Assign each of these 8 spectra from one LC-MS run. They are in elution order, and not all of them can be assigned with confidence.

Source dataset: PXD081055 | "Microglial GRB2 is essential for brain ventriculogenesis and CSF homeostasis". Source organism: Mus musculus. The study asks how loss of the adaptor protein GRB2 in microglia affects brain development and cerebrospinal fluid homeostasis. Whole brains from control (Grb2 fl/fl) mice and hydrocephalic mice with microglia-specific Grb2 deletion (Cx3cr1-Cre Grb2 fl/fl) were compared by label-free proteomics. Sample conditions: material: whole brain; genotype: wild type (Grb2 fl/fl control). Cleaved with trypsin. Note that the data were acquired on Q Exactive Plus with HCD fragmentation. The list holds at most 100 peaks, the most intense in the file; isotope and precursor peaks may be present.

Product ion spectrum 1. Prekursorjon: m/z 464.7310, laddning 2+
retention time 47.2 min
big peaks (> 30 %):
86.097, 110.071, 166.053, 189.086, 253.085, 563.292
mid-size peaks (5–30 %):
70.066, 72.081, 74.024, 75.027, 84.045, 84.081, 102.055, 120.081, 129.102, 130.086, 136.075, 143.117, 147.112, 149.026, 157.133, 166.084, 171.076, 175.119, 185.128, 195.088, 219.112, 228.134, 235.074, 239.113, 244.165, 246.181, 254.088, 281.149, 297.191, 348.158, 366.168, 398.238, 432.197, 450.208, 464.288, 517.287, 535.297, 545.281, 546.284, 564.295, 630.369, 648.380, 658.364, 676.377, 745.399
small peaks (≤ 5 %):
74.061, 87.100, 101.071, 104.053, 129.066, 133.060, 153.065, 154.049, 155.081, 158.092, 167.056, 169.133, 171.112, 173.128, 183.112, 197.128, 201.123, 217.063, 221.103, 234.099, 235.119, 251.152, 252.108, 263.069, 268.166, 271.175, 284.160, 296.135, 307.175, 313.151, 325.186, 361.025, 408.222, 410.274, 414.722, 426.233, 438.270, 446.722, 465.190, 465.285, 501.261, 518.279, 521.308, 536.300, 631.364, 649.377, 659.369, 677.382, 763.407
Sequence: HTGPGILSM[Oxidation] [0.80]; or HTGPGLLSM[Oxidation] [0.15]
Mass alone cannot separate the I and L versions.
Peak assignments for the first candidate: 166.053 y1, 253.085 y2, 366.168 y3, 239.113 b2, 296.135 b3, 450.208 b5, 563.292 b6, 676.377 b7, 763.407 b8, 102.055 y1-64, 189.086 y2-64, 235.074 y2-18, 348.158 y3-18, 221.103 b2-18, 432.197 b5-18, 545.281 b6-18, 658.364 b7-18, 745.399 b8-18, 535.297 a6, 648.380 a7, 143.117 internal GI-28, 155.081 internal GP, 171.112 internal GI, 173.128 internal LS-28, 183.112 internal LS-18, 201.123 internal LS, 268.166 internal PGI, 313.151 internal TGPG, 325.186 internal GPGI, 70.066 P immonium, 74.061 T immonium, 86.097 L/I immonium, 104.053 M immonium, 110.071 H immonium, 87.100 L/I immonium isotope, 167.056 y1 isotope, 254.088 y2 isotope, 536.300 a6 isotope, 546.284 b6-18 isotope, 564.295 b6 isotope, 659.369 b7-18 isotope, 677.382 b7 isotope

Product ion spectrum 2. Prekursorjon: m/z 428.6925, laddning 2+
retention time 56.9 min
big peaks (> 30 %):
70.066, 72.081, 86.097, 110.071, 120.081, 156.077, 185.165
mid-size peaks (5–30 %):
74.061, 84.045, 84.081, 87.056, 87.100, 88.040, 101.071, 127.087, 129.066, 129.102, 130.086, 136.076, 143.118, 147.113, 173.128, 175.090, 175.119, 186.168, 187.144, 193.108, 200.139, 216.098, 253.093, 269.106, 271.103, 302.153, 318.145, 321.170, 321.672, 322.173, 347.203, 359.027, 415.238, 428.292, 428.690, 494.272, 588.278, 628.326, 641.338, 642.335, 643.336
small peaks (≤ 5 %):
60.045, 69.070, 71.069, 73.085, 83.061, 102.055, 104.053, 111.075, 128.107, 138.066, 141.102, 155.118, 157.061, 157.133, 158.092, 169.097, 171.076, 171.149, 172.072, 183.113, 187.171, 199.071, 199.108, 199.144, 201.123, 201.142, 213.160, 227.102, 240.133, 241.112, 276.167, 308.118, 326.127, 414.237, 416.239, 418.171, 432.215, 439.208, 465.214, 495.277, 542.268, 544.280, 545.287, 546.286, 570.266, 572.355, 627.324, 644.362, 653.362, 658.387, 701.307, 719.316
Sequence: HMGLFDH [0.75]
Peak assignments: 156.077 y1, 271.103 y2, 418.171 y3, 588.278 y5, 719.316 y6, 269.106 b2, 326.127 b3, 439.208 b4, 701.307 b6, 138.066 y1-18, 253.093 y2-18, 570.266 y5-18, 308.118 b3-18, 241.112 a2, 428.690 prec^2+, 302.153 internal MGL, 86.097 L/I immonium, 88.040 D immonium, 104.053 M immonium, 110.071 H immonium, 120.081 F immonium, 87.100 L/I immonium isotope, 111.075 H immonium isotope

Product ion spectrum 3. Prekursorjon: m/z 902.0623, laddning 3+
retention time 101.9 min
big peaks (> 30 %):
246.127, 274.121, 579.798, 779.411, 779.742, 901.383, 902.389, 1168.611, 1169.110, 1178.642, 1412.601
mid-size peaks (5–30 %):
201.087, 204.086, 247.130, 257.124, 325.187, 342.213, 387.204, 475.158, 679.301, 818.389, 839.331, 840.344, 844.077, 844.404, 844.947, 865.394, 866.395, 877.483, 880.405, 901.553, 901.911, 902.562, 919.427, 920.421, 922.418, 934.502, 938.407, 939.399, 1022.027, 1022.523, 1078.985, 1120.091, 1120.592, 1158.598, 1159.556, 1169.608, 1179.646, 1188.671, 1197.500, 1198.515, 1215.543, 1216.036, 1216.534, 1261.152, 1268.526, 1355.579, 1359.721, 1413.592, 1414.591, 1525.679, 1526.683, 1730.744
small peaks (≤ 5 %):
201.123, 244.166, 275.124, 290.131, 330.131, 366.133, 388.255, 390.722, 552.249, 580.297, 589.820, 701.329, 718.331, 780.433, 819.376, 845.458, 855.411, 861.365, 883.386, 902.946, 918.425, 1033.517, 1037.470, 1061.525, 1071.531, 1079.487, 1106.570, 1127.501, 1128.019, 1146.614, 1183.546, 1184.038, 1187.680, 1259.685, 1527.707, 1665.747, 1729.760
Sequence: C[Carbamidomethyl]ILC[Carbamidomethyl]GEQLGM[Oxidation]LGSAC[Carbamidomethyl]VVC[Carbamidomethyl]EDC[Carbamidomethyl]KK as its M+1 isotope [0.99]
Share of listed intensity explained: 31%
Protein match: Rabphilin-3A (Rph3a, P47708)
Peak assignments: 679.301 y5, 839.331 y6, 938.407 y7, 1037.470 y8, 1197.500 y9, 1268.526 y10, 1355.579 y11, 1412.601 y12, 1525.679 y13, 1729.760 y15, 1078.985 y19^2+, 1215.543 y21^2+, 274.121 b2, 387.204 b3, 861.365 b7, 1665.747 y15-64, 246.127 a2, 475.158 internal C[Carbamidomethyl]GEQ, 247.130 a2 isotope, 275.124 b2 isotope, 1079.487 y19^2+ isotope, 1216.036 y21^2+ isotope, 1216.534 y21^2+ 2nd isotope, 1413.592 y12 isotope, 1414.591 y12 2nd isotope, 1526.683 y13 isotope

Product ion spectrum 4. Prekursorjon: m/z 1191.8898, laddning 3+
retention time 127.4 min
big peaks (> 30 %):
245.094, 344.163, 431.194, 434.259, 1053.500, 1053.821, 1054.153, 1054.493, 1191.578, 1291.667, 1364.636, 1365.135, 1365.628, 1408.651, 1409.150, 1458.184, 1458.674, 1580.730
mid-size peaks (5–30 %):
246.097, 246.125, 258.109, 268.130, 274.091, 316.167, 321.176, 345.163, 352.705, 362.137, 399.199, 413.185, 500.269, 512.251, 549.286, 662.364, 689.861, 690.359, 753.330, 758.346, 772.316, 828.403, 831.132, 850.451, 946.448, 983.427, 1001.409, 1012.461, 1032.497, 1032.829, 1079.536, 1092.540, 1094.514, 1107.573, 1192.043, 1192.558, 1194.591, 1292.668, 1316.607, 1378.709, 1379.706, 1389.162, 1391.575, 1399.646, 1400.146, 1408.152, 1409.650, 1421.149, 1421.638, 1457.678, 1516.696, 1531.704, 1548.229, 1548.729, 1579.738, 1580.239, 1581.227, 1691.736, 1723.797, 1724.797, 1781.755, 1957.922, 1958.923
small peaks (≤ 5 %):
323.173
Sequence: DLWPM[Oxidation]VSPEDTQSLSFSEESPSKETSLDISSK as its M+1 isotope [0.90]; or DLW[Oxidation]PMVSPEDTQSLSFSEESPSKETSLDISSK as its M+1 isotope [0.10]
The peaks do not settle the modification site.
Share of listed intensity explained: 58%
Protein match: Microtubule-associated protein 1A (Map1a, Q9QYR6)
Peak assignments for the first candidate: 321.176 y3, 434.259 y4, 549.286 y5, 662.364 y6, 850.451 y8, 1107.573 y10, 1291.667 y12, 1378.709 y13, 689.861 y13^2+, 1723.797 y16, 1957.922 y18, 1079.536 y20^2+, 1364.636 y25^2+, 1408.152 y26^2+, 1457.678 y27^2+, 1579.738 y29^2+, 512.251 b4, 758.346 b6, 323.173 y6-17^2+, 1399.646 y26-17^2+, 344.163 internal PM[Oxidation]V, 431.194 internal PM[Oxidation]VS, 345.163 internal PM[Oxidation]V isotope, 690.359 y13^2+ isotope, 1292.668 y12 isotope, 1365.135 y25^2+ isotope, 1365.628 y25^2+ 2nd isotope, 1379.706 y13 isotope, 1400.146 y26-17^2+ isotope, 1408.651 y26^2+ isotope, 1409.150 y26^2+ 2nd isotope, 1409.650 y26^2+ 3rd isotope, 1458.184 y27^2+ isotope, 1458.674 y27^2+ 2nd isotope, 1580.239 y29^2+ isotope, 1580.730 y29^2+ 2nd isotope, 1581.227 y29^2+ 3rd isotope, 1724.797 y16 isotope, 1958.923 y18 isotope

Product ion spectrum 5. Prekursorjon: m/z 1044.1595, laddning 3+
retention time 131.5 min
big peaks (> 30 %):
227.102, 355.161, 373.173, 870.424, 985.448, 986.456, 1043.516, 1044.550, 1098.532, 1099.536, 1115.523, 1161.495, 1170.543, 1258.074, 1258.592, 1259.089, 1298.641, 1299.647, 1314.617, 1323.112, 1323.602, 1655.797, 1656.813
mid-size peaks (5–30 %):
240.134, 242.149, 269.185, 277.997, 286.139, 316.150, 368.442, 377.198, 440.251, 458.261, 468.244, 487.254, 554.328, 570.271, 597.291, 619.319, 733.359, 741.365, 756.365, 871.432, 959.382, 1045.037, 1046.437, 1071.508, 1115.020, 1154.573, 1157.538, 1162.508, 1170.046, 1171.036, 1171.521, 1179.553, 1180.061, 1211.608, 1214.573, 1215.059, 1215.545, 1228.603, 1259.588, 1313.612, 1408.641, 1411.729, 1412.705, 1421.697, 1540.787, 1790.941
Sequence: SLDGLESAQSEEEVDELSLIDHNEIMAR as its M+1 isotope [0.90]; or SLDGLESAQ[Deamidated]SEEEVDELSLIDHNEIMAR [0.05]
Deamidation and a 13C precursor both add about 1 Da.
Share of listed intensity explained: 53%
Protein match: CRK SH3-binding GNRP (Rapgef1, Q3UHC1)
Peak assignments for the first candidate: 377.198 y3, 619.319 y5, 733.359 y6, 870.424 y7, 985.448 y8, 1098.532 y9, 1211.608 y10, 1298.641 y11, 1411.729 y12, 1540.787 y13, 1655.797 y14, 1071.508 y18^2+, 1115.020 y19^2+, 1214.573 y21^2+, 1258.074 y22^2+, 316.150 b3, 373.173 b4, 1170.046 y20-18^2+, 1170.543 y20-17^2+, 1313.612 y23-18^2+, 355.161 b4-18, 468.244 b5-18, 597.291 b6-18, 286.139 internal LDG, 871.432 y7 isotope, 986.456 y8 isotope, 1099.536 y9 isotope, 1115.523 y19^2+ isotope, 1171.036 y20-17^2+ isotope, 1299.647 y11 isotope, 1656.813 y14 isotope

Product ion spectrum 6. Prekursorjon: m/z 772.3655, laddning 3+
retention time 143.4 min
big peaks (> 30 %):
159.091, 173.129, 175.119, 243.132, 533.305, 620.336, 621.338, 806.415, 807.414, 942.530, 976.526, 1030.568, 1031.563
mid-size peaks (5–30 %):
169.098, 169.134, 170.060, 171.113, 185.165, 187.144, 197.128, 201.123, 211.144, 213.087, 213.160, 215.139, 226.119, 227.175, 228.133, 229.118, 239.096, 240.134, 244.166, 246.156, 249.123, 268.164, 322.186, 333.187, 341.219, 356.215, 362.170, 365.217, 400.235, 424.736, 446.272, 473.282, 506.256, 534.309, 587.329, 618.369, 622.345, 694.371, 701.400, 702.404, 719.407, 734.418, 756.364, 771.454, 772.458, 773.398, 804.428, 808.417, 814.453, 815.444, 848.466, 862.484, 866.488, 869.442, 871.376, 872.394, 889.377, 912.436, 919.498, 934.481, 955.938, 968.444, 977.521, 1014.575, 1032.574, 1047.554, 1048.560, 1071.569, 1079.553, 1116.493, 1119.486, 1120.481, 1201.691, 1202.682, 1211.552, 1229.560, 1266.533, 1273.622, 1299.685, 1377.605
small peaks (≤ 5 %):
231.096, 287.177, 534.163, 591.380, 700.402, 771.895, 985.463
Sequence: LELSGC[Carbamidomethyl]NDFTEAGLWSSLSAR as its M+2 isotope [0.99]
Share of listed intensity explained: 53%
Protein match: F-box/LRR-repeat protein 16 (Fbxl16, A2RT62)
Peak assignments: 175.119 y1, 246.156 y2, 333.187 y3, 446.272 y4, 533.305 y5, 620.336 y6, 806.415 y7, 919.498 y8, 976.526 y9, 1047.554 y10, 243.132 b2, 356.215 b3, 889.377 b8, 1266.533 b11, 1119.486 b10-18, 215.139 a2, 171.113 internal GL, 173.129 internal LS-28, 201.123 internal LS, 213.087 internal TE-18, 231.096 internal TE, 249.123 internal FT, 159.091 W immonium, 534.309 y5 isotope, 621.338 y6 isotope, 622.345 y6 2nd isotope, 807.414 y7 isotope, 808.417 y7 2nd isotope, 977.521 y9 isotope, 1048.560 y10 isotope, 1120.481 b10-18 isotope

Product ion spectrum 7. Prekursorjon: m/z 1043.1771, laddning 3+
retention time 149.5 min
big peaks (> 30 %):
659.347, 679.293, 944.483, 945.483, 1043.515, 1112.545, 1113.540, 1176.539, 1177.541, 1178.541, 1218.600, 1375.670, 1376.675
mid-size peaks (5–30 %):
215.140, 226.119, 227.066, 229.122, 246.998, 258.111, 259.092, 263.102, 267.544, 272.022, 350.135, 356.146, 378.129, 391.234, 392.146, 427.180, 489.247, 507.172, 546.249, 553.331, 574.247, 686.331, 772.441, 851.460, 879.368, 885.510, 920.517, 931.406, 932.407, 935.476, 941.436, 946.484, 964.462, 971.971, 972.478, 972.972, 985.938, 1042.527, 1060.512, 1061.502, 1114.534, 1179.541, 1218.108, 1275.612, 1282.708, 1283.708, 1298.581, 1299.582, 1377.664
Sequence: EEVPEEAFPGAAAPLLTQVPTVEAPEM[Oxidation]MR as its M+2 isotope [0.45]; or EEVPEEAFPGAAAPLLTQVPTVEAPEMM[Oxidation]R as its M+2 isotope [0.40]
The peaks do not settle the modification site.
Protein match: Bcl-2-like protein 13 (Bcl2l13, P59017)
Peak assignments for the first candidate: 679.293 y5, 879.368 y7, 1176.539 y10, 1275.612 y11, 259.092 b2, 931.406 b8, 1298.581 b13, 686.331 y6-64, 1112.545 y10-64, 1375.670 y26-18^2+, 226.119 internal PGA, 356.146 internal PEE, 427.180 internal PEEA, 553.331 internal PLLTQ, 574.247 internal PEEAF, 932.407 b8 isotope, 1113.540 y10-64 isotope, 1114.534 y10-64 2nd isotope, 1177.541 y10 isotope, 1178.541 y10 2nd isotope, 1179.541 y10 3rd isotope, 1299.582 b13 isotope

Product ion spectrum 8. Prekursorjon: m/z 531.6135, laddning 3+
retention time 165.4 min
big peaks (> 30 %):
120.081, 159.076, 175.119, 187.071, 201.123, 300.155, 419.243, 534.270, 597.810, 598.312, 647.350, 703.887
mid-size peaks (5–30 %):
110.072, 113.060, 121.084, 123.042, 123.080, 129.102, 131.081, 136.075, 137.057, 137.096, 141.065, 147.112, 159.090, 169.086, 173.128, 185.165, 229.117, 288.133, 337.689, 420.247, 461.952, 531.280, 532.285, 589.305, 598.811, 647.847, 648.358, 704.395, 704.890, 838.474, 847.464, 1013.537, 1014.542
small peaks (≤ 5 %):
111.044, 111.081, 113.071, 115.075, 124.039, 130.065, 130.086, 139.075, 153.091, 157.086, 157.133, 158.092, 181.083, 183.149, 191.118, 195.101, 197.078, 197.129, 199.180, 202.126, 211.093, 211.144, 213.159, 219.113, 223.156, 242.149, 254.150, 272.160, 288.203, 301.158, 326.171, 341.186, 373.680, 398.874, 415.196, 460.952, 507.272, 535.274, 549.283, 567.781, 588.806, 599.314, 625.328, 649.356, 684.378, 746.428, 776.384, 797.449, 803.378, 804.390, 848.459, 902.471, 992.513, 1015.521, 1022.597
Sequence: GELVPLDTVLDMLR plus a sodium ion in place of a proton (+21.982 Da), site not determined [0.90]
Protein match: Adenylate kinase isoenzyme 1 (Ak1, Q9R0Y5)
Peak assignments: 175.119 y1, 288.203 y2, 419.243 y3, 534.270 y4, 647.350 y5, 746.428 y6, 847.464 y7, 549.283 y9^2+, 597.810 y10^2+, 703.887 y12^2+, 187.071 b2, 300.155 b3, 158.092 y1-17, 588.806 y10-18^2+, 159.076 a2, 272.160 a3, 173.128 internal TV-28, 183.149 internal PL-28, 185.165 internal LV-28, 197.129 internal VP, 201.123 internal TV, 211.144 internal PL, 213.159 internal LV, 229.117 internal LD, 202.126 internal TV isotope, 301.158 b3 isotope, 420.247 y3 isotope, 535.274 y4 isotope, 598.312 y10^2+ isotope, 598.811 y10^2+ 2nd isotope, 599.314 y10^2+ 3rd isotope, 648.358 y5 isotope